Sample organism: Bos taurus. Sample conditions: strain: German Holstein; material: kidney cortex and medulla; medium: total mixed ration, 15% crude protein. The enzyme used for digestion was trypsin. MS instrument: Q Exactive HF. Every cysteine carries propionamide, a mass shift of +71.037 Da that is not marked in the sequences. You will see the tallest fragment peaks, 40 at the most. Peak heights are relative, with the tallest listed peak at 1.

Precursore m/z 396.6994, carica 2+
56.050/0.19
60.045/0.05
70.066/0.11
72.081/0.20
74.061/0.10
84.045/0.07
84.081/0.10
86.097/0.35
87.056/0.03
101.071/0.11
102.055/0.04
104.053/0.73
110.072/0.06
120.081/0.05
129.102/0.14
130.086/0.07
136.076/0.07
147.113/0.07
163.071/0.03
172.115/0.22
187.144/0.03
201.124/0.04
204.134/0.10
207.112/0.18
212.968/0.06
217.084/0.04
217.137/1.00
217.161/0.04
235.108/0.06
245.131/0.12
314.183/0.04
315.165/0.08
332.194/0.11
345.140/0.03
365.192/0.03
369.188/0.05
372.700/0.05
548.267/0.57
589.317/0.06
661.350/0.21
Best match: MLSEQGK (confidence 99%)
Modifications: none
Theoretical neutral mass: 791.3847 Da
Error: -0.6 ppm
Explained intensity: 72%
Bond coverage: 5 of 6
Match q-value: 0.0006
Protein match: NAD(P) transhydrogenase, mitochondrial (NNT, P11024)
Residues: 950-956
Neutral mass: 791.384 Da
Residues the ladder does not order: S3-E4
Annotation: 147.113 [y(1)] | 204.134 [y(2)] | 332.194 [y(3)] | 548.267 [y(5)] | 661.350 [y(6)] | 245.131 [b(2)] | 129.102 [y(1)-H2O] | 130.086 [y(1)-NH3] | 314.183 [y(3)-H2O] | 315.165 [y(3)-NH3] | 217.137 [a(2)] | 201.124 [internal LS] | 217.084 [internal SE] | 345.140 [internal SEQ] | 60.045 [imm(S)] | 84.045 [imm(E-H2O)] | 84.081 [imm(K-NH3)] | 86.097 [imm(L/I)] | 101.071 [imm(Q)] | 102.055 [imm(E)] | 104.053 [imm(M)]